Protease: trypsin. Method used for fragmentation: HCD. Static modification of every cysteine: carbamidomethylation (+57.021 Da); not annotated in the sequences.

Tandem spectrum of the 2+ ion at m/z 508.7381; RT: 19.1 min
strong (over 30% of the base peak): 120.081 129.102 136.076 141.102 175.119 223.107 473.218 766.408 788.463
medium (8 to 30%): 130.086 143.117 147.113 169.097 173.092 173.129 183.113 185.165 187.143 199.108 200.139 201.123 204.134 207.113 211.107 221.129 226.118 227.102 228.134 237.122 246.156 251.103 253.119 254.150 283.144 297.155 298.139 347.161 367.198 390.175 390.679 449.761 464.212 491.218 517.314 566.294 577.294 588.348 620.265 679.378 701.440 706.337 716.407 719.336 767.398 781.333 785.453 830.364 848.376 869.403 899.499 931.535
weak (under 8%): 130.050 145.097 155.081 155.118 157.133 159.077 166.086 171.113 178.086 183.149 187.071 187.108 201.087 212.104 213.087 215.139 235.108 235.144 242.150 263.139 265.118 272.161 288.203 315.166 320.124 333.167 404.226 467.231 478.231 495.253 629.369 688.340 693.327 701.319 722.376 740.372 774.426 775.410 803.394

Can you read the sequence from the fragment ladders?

Precursor (2+) at m/z 508.7381: neutral mass 1015.462 Da.

y ladder from the C-terminus, baseline water + proton = 19.018:
y1 166.086: +147.068 = F
y2 253.119: +87.033 = S
y3 390.175: +137.056 = H
y4 491.218: +101.043 = T
y5 620.265: +129.047 = E
y6 719.336: +99.071 = V
y7 848.376: +129.040 = E
MH+ - last y ion: 168.09 = a gap that may be A + P (this step gives no order)

b series | from N-terminus | start H+ (1.007):
b2 169.097: +168.090 = a gap that may be A + P (this step gives no order)
b3 298.139: +129.042 = E

Together the steps give <168.090>EVETHSF, with each open stretch written as its mass.

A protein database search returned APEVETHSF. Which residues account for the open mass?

- AP: calculated 168.090, observed 168.090
Peptide mass: 1015.461 Da (calculated).

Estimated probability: 99%
Peak annotations: 120.08 = imm. F, 141.10 = a2, 166.09 = y1, 169.10 = b2, 235.11 = y2-H2O, 253.12 = y2, 298.14 = b3, 390.18 = y3, 464.21 = y8-H2O²⁺, 473.22 = y8²⁺, 491.22 = y4, 620.27 = y5, 701.32 = y6-H2O, 719.34 = y6, 830.36 = y7-H2O, 848.38 = y7